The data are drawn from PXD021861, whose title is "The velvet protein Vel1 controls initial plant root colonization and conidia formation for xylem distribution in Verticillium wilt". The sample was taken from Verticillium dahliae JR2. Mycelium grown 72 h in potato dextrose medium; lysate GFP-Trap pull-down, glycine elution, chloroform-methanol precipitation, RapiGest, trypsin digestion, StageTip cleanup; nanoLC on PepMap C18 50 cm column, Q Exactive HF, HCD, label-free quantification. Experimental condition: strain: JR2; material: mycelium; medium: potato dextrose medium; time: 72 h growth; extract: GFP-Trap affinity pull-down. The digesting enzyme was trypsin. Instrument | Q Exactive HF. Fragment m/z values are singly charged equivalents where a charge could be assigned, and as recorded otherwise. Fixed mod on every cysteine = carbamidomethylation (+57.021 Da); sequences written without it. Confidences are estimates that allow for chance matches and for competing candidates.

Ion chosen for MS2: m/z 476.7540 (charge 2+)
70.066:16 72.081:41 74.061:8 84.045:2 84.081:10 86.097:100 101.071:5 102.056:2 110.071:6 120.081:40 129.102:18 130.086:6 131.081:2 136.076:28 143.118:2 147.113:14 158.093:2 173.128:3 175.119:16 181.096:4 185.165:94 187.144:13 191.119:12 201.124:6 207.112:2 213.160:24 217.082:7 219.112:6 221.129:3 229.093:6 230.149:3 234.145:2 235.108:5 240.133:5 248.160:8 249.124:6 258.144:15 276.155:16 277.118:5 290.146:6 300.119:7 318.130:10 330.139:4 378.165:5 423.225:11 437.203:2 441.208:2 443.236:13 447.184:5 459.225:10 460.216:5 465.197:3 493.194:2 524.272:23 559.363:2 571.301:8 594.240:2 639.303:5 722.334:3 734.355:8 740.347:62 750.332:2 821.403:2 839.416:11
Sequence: LVTDTFEK [very high]
Modifications: none
From protein: Short chain dehydrogenase (BJF96_g1729, A0A2J8F3Z6)
Precursor neutral mass: 951.493 Da
Stretches of unproven order: none
Marked peaks: 72.081 is Imm-V, 74.061 is Imm-T, 84.045 is Imm-E-H2O, 84.081 is Imm-K-NH3, 86.097 is Imm-L/I, 102.056 is Imm-E, 120.081 is Imm-F, 129.102 is y1-H2O, 130.086 is y1-NH3, 147.113 is y1, 173.128 is internal VT-CO, 185.165 is a2, 201.124 is internal VT, 213.160 is b2, 217.082 is internal TD, 221.129 is internal TF-CO, 249.124 is internal TF, 258.144 is y2-H2O, 276.155 is y2, 277.118 is internal FE, 300.119 is internal TDT-H2O, 318.130 is internal TDT, 378.165 is internal TFE, 423.225 is y3, 465.197 is internal TDTF, 493.194 is internal DTFE, 524.272 is y4, 639.303 is y5, 722.334 is y6-H2O, 740.347 is y6, 821.403 is y7-H2O, 839.416 is y7